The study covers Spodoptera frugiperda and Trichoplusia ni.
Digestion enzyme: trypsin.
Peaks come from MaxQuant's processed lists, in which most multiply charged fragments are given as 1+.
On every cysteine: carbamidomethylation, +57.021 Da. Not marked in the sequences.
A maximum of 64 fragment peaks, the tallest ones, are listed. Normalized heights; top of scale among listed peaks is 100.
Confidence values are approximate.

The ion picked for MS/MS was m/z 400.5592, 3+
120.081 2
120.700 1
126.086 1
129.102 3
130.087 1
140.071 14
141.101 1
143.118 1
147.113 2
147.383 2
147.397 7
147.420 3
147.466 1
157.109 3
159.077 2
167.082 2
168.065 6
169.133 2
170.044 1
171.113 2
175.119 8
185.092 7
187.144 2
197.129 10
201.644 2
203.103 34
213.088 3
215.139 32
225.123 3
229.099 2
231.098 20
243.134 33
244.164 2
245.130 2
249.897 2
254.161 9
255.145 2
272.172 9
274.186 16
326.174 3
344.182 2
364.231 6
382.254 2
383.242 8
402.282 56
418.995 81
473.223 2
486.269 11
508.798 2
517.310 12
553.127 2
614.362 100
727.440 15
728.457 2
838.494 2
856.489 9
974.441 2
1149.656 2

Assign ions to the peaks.
614.362 -> y5; 402.282 -> y3; 203.103 -> a2; 243.134 -> int(EL); 215.139 -> int(EL-CO); 231.098 -> b2; 727.440 -> y6; 517.310 -> y4; 856.489 -> y7; 129.102 -> y1-H2O; 326.174 -> b3-H2O; 213.088 -> b2-H2O; 225.123 -> int(EL-H2O); 344.182 -> b3; 201.644 -> y3++; 473.223 -> b4; 147.113 -> y1; 130.087 -> y1-NH3

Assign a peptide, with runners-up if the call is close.
TELELPDVRK [99%]

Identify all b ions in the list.
b2, b3 and b4.

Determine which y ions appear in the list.
y1, y3, y4, y5, y6 and y7.